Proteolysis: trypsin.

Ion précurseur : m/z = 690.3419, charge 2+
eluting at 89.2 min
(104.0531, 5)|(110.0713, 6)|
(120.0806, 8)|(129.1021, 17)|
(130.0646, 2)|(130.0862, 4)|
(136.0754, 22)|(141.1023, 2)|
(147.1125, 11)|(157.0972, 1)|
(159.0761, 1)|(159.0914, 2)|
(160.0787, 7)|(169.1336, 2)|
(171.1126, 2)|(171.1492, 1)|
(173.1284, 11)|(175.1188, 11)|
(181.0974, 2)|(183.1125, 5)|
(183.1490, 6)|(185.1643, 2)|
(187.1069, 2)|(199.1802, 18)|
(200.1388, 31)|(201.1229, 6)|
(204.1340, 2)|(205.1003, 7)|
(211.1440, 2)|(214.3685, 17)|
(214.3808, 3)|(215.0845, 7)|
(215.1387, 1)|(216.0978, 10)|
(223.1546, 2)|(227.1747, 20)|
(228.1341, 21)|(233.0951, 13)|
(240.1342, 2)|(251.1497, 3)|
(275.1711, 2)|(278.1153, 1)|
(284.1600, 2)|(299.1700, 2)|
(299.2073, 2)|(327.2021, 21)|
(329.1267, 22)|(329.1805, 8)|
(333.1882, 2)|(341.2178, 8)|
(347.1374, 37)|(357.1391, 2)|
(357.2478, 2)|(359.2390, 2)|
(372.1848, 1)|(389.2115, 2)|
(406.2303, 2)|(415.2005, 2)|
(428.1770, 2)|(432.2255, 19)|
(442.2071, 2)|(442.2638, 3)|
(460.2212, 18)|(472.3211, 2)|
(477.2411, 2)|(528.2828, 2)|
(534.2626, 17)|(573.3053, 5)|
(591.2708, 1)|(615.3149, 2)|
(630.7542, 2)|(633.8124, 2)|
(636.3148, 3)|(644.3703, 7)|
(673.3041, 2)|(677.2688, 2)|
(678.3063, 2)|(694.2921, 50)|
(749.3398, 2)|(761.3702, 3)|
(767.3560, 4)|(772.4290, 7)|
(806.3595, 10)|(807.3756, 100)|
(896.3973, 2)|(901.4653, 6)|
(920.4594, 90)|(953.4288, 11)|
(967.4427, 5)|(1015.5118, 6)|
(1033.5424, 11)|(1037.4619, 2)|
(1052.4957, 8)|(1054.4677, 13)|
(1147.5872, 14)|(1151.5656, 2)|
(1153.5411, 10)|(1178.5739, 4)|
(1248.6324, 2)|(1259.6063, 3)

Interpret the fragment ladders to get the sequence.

The precursor ion (m/z 690.3419, charge 2+) has a neutral mass of 1378.669 Da.

Reading from the C-terminal end, the y series starts at water plus a proton (19.018):
y1 175.1188: +156.1010 = R
y3 333.1882: +158.0694 = a gap, perhaps A + S, or G + T
y5 477.2411: +144.0529 = a gap, perhaps G + S
y6 534.2626: +57.0215 = G
y7 694.2921: +160.0295 = C(+57.02)
y8 807.3756: +113.0835 = L/I
y9 920.4594: +113.0838 = L/I
y10 1033.5424: +113.0830 = L/I
y11 1147.5872: +114.0448 = N
y12 1248.6324: +101.0452 = T
How far from the last y ion to MH+? 131.04 = M

b series read N-terminus first; origin at a proton (1.007):
b2 233.0951: +232.0878 = a gap, perhaps M + T
b3 347.1374: +114.0423 = N
b4 460.2212: +113.0838 = L/I
b5 573.3053: +113.0841 = L/I

Reading, N- to C-terminus: MTNLLLC[Carbamidomethyl]G<gap 144.0529><gap 158.0694>R (unresolved stretches are given as masses). I and L are not distinguished.

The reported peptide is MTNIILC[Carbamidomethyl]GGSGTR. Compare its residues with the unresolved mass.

144.0529: GS, 144.053 by calculation
158.0694: GT, 158.069 by calculation
Calculated mass 1378.670 Da; observed 1378.669 Da.

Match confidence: 0.99
Labelled peaks: 175.12 y1; 333.19 y3; 477.24 y5; 534.26 y6; 694.29 y7; 807.38 y8; 920.46 y9; 1033.54 y10; 1147.59 y11; 1248.63 y12; 233.10 b2; 347.14 b3; 460.22 b4; 573.31 b5; 677.27 y7-NH3; 215.08 b2-H2O; 329.13 b3-H2O; 442.21 b4-H2O; 205.10 a2; 432.23 a4; 159.08 int GT; 199.18 int II-CO; 200.14 int NI-CO; 216.10 int TN; 227.17 int II; 228.13 int NI; 329.18 int TNI; 341.22 int NII; 442.26 int TNII; 104.05 imm M